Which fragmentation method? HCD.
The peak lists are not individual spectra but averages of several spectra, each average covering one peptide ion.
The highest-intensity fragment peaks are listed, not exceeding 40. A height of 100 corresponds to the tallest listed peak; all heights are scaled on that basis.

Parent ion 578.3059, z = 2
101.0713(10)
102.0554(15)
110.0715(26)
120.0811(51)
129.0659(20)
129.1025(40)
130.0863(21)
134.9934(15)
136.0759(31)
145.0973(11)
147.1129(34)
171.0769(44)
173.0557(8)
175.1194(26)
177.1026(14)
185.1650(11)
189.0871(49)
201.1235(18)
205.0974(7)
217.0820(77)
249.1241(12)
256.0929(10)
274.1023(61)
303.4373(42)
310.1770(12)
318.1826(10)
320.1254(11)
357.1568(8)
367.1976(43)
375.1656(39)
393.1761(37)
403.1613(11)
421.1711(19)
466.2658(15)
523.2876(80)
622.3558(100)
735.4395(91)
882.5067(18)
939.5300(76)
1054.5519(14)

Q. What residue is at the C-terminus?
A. That is lysine (K).

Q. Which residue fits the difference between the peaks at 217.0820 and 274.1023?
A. The gap comes to 57.0203. The residue that fits is glycine (G), residue mass 57.0215.

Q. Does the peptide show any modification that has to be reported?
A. No, nothing to report.

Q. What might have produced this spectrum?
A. {"TDGFIVGVGYK": "99%"}

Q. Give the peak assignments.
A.
  120.0811 immonium F
  129.1025 y1-H2O
  130.0863 y1-NH3
  136.0759 immonium Y
  147.1129 y1
  173.0557 internal DG
  177.1026 internal GF-CO
  189.0871 a2
  205.0974 internal GF
  217.0820 b2
  256.0929 b3-H2O
  274.1023 b3
  310.1770 y2
  318.1826 internal GFI
  320.1254 internal DGF
  367.1976 y3
  393.1761 a4
  403.1613 b4-H2O
  421.1711 b4
  466.2658 y4
  523.2876 y5
  622.3558 y6
  735.4395 y7
  882.5067 y8
  939.5300 y9
  1054.5519 y10

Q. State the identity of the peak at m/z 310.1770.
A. At m/z 310.1770: y2, corresponding to the last 2 residues (YK), charge 1+.